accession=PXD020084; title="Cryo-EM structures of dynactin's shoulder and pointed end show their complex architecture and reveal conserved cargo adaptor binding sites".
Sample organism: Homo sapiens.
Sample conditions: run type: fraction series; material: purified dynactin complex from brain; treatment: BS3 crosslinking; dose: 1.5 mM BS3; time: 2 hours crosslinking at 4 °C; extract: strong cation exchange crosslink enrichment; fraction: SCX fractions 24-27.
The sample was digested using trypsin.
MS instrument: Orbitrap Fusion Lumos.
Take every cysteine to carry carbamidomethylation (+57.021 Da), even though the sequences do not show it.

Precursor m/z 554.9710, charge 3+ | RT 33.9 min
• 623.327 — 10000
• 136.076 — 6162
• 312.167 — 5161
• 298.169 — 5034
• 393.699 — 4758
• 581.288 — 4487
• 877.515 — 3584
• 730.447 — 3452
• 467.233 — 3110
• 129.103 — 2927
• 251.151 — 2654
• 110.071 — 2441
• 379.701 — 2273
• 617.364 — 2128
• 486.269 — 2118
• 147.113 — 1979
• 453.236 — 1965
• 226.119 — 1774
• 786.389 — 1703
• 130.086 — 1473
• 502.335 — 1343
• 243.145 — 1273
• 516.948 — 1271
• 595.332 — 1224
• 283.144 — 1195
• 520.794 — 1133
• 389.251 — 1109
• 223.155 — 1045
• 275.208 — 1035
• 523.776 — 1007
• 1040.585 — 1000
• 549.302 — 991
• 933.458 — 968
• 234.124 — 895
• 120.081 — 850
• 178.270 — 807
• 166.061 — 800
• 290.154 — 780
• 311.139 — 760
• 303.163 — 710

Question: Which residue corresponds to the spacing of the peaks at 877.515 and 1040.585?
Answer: The gap equals 163.070 and corresponds to tyrosine (Y), which has a residue mass of 163.063.

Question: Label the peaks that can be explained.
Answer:
147.11 → y1 +K
275.21 → y2 +K
389.25 → y3 +N
502.34 → y4 +L
617.36 → y5 +D
730.45 → y6 +I
877.52 → y7 +F
1040.59 → y8 +Y
520.79 → y8^2
486.27 → b4
623.33 → b5 +H
312.17 → b5^2
786.39 → b6 +Y
393.70 → b6^2
933.46 → b7 +F
467.23 → b7^2
523.78 → b8^2 +I
581.29 → b9^2 +D
129.10 → y1-H2O
130.09 → y1-NH3
303.16 → b5-H2O^2
595.33 → a5
243.15 → internal NK
283.14 → internal YF-CO
311.14 → internal YF
110.07 → immonium H
120.08 → immonium F
136.08 → immonium Y

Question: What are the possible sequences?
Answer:
- DRITHYFIDLNKK, 99%

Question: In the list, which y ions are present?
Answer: y1, y2, y3, y4, y5, y6, y7 and y8.

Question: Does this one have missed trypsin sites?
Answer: missed=2; after R2 and K12.